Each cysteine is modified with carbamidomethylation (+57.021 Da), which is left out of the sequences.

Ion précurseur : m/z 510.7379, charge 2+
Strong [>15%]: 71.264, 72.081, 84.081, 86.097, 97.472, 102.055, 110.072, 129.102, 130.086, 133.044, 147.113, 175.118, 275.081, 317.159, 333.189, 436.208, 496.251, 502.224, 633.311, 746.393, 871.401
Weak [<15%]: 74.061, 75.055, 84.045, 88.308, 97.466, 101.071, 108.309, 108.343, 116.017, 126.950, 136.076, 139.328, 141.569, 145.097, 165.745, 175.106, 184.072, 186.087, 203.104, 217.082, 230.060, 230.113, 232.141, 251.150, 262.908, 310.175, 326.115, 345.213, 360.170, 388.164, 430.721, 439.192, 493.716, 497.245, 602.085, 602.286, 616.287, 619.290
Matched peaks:
175.118 y1 +R
232.141 y2 +G
333.189 y3 +T
496.251 y4 +Y
633.311 y5 +H
317.159 y5^2
746.393 y6 +I
430.721 y7^2 +N
275.081 b2 +CN
388.164 b3 +I
616.287 y5-NH3
133.044 a1
360.170 a3
502.224 precursor-NH3^2
251.150 int IH
74.061 Imm-T
86.097 Imm-L/I
110.072 Imm-H
136.076 Imm-Y
Putative peptide: CNIHYTGR
Assignment confidence: almost certain
Elemental formula: C42H65N15O13S
Mass error: +0.5 ppm
Intensity explained: 50%
Protein: Lysyl oxidase homolog 1 (LOXL1, Q08397)
Observed mass: 1019.461 Da

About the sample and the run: organism=Homo sapiens. The study asks how the atypical GPCR GPR143 controls ESCRT-dependent exosome biogenesis and exosome cargo in cancer cells. Proteins from either purified exosomes or GPR143-FLAG immunoprecipitates were separated by SDS gel, sliced and analysed by LC-MS/MS. The runs appear to compare GPR143-overexpressing samples (O) with vector controls (V), two samples each cut into nine gel slices. Tandem mass spectra were obtained on Q Exactive.